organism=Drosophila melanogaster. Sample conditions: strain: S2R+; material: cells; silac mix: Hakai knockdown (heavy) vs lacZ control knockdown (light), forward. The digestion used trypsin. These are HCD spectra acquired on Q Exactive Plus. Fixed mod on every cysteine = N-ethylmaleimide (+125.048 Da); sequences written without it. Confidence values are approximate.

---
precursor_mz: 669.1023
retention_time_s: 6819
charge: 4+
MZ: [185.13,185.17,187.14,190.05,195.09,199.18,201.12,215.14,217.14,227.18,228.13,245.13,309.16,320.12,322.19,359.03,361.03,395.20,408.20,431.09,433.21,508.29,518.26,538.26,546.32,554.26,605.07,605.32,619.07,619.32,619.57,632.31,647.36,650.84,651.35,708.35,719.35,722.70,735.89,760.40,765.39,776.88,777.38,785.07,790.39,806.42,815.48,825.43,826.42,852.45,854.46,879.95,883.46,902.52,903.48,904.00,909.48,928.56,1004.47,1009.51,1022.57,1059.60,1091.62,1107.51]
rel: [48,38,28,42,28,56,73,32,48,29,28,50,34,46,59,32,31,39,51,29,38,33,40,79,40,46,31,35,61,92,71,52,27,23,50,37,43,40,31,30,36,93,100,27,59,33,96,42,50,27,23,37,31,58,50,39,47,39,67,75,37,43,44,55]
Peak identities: b2 (201.12), y2 (322.19), b4 (395.20), b5 (508.29), y12+++ (518.26), y4 (538.26), y21++++ (619.07), y21++++ isotope (619.32), y21++++ 2nd isotope (619.57), y10++ (650.84), y5 (651.35), y11++ (708.35), y18+++ (722.70), y19+++ (760.40), y6 (765.39), y12++ (776.88), y12++ isotope (777.38), y13++ (826.42), b9 (909.48), y8 (1009.51), b10 (1022.57)
Interpretation: SLGHLTTAQLVHDYKPFNISEFR 0.99
Modified residues: none | Formula: C122H185N33O35 | Calculated mass: 2672.3711 Da | Precursor mass error: +3.4 ppm | Bond coverage: 13 of 22 | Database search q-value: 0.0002 | Protein match: Zinc finger protein squeeze (sqz, Q9VDZ3) | Residues: 26-48 | Observed mass: 2672.380 Da